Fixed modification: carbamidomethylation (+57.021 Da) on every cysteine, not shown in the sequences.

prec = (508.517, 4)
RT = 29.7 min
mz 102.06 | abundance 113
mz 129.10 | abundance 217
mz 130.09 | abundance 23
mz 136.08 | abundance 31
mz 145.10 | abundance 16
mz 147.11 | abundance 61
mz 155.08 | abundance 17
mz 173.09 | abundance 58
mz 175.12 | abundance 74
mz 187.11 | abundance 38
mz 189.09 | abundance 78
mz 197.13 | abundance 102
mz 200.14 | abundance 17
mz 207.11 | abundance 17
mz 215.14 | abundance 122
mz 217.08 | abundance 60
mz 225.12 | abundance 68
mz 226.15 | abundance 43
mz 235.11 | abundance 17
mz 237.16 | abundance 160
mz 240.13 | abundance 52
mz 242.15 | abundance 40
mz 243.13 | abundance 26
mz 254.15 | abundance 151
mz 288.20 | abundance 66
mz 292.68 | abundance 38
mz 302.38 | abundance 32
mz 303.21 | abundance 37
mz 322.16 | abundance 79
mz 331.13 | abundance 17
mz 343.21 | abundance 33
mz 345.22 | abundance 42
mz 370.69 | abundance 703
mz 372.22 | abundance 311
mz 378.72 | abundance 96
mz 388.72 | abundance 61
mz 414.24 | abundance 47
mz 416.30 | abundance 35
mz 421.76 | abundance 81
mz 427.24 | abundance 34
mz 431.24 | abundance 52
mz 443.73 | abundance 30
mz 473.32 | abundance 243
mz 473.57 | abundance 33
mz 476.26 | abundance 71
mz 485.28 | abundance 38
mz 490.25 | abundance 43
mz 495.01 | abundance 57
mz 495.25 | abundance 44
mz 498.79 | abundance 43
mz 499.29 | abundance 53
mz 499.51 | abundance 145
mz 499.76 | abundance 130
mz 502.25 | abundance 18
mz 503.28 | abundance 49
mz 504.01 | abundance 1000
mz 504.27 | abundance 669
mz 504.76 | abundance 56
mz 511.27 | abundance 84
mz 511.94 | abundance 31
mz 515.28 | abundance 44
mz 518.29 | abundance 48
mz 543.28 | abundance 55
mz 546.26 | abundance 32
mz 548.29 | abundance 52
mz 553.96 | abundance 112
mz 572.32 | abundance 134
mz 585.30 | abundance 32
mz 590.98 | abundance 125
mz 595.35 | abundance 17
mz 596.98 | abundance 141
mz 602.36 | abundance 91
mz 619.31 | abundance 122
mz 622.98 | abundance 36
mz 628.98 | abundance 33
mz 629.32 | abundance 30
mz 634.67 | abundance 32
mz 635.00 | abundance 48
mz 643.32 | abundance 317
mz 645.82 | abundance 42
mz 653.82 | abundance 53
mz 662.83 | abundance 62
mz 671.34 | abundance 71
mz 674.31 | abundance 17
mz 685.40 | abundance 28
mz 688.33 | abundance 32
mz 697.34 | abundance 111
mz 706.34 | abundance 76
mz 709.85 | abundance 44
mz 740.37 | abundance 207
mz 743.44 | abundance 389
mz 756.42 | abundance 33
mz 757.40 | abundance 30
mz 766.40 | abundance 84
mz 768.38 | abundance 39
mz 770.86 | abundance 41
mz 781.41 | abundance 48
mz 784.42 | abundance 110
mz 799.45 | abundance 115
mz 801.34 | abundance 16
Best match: ELEKLQNREDSSEGIRK
Confidence: almost certain
Chemical formula: C83H143N27O32
Explained intensity: 44%
Backbone bonds with an ion: 12 of 16
Protein match: Citron Rho-interacting kinase (CIT, O14578)
Precursor neutral mass: 2030.039 Da
Annotation:
147.11: y1+
303.21: y2+
416.30: y3+
473.32: y4+
237.16: y4++
602.36: y5+
388.72: y7++
645.82: y11++
709.85: y12++
473.57: y12+++
766.40: y13++
511.27: y13+++
553.96: y14+++
596.98: y15+++
634.67: y16+++
476.26: y16++++
243.13: b2+
628.98: b16+++
129.10: y1-H2O+
130.09: y1-NH3+
200.14: y3-NH3++
292.68: y5-H2O++
757.40: y13-H2O++
225.12: b2-H2O+
595.35: b5-H2O+
619.31: b10-H2O++
662.83: b11-H2O++
706.34: b12-H2O++
770.86: b13-H2O++
102.06: a1+
215.14: a2+
504.01: prec-H2O++++
504.27: prec-NH3++++
499.29: internal-EKLQ
635.00: y16+++ M+1

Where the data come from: Species: Homo sapiens. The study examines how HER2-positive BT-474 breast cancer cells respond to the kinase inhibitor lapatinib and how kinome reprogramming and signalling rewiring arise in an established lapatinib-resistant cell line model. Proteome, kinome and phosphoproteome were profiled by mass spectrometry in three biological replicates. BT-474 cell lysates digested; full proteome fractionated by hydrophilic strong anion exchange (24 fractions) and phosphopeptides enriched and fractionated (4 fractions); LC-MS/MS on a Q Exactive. Experimental condition: material: cultured breast cancer cells. Proteins were proteolysed with trypsin. The peptide ions were fragmented by HCD.